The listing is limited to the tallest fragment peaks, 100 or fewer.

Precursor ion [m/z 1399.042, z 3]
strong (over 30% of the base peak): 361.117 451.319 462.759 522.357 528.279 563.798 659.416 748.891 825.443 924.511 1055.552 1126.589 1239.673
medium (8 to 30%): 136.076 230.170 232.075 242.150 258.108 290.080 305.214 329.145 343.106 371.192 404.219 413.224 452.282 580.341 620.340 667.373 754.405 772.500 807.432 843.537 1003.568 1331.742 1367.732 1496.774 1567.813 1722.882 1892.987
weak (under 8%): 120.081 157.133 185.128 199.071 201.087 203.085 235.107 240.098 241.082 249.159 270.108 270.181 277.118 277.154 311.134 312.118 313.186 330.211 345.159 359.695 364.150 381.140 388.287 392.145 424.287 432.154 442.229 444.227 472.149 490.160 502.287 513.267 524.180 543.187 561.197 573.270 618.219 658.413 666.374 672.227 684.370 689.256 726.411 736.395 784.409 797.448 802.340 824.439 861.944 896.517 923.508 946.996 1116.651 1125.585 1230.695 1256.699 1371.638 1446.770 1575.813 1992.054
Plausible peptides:
  [TMTpro]-FQSSAVMALQEAC[Carbamidomethyl]EAYLVGLFEDTNLC[Carbamidomethyl]AIHAK[TMTpro]	0.99
Molecular formula: C173[13C]14H294N42[15N]4O56S3
Monoisotopic mass: 4194.1085 Da
Bond coverage: 26 of 31
Observed mass: 4194.104 Da
Explained peaks: 120.08 immonium F, 136.08 immonium Y, 157.13 AL-CO internal, 185.13 AL internal, 201.09 EA internal, 203.09 MA internal, 232.08 AC[Carbamidomethyl] internal, 235.11 AY internal, 240.10 QE-H2O internal, 242.15 LQ internal, 249.16 YL-CO internal, 258.11 QE internal, 270.18 LVG internal, 277.12 FE internal, 277.15 YL internal, 290.08 C[Carbamidomethyl]E internal, 305.21 cleaved tag, 311.13 QEA-H2O internal, 313.19 ALQ internal, 329.15 QEA internal, 330.21 y(3)^2, 343.11 EAC[Carbamidomethyl]-H2O internal, 345.16 LC[Carbamidomethyl]A internal, 361.12 EAC[Carbamidomethyl] internal, 364.15 EAY internal, 371.19 LQE internal, 392.15 FED internal, 424.29 a(1), 432.15 AC[Carbamidomethyl]EA internal, 442.23 ALQE internal, 444.23 MALQ internal, 451.32 y(1), 452.28 b(1), 490.16 EAC[Carbamidomethyl]E internal, 502.29 y(6)^2, 522.36 y(2), 524.18 C[Carbamidomethyl]EAY internal, 580.34 b(2), 659.42 y(3), 666.37 y(9)^2, 667.37 b(3), 726.41 a(4), 736.40 b(4)-H2O, 754.41 b(4), 772.50 y(4), 797.45 a(5), 807.43 b(5)-H2O, 825.44 b(5), 843.54 y(5), 861.94 y(12)^2, 896.52 a(6), 924.51 b(6), 947.00 y(14)^2, 1003.57 y(6), 1055.55 b(7), 1116.65 y(7), 1126.59 b(8), 1230.70 y(8), 1239.67 b(9), 1331.74 y(9), 1367.73 b(10), 1446.77 y(10), 1496.77 b(11), 1567.81 b(12), 1575.81 y(11), 1722.88 y(12), 1892.99 y(14), 1992.05 y(15)

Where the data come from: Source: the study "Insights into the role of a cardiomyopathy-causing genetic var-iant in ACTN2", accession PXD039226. Sample origin: Mus musculus. Sample details: strain: C57BL/6J; material: embryonic heart ventricle; time: embryonic day 15.5; multiplexed genotypes: wild type and homozygous Actn2 p.Met228Thr (6 each). The protease used was trypsin. These spectra were measured on Q Exactive HF.